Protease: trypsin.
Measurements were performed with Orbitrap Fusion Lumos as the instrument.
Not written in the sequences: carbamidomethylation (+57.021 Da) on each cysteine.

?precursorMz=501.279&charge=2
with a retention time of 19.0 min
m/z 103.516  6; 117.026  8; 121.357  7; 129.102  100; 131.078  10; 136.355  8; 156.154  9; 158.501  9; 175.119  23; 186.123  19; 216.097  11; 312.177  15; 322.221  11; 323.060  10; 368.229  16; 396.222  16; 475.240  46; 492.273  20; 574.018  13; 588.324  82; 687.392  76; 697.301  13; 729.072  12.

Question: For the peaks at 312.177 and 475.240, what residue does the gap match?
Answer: Peak-to-peak difference 163.063; matches tyrosine (Y), residue mass 163.063.

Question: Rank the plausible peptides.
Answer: EGKVLYHR
Probability correct: 99%
Could also be: none close

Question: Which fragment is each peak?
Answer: y(4) at 588.324, y(5) at 687.392, y(3) at 475.240, y(1) at 175.119, precursor-H2O++ at 492.273, GK internal at 186.123, b(4)-H2O at 396.222, y(2) at 312.177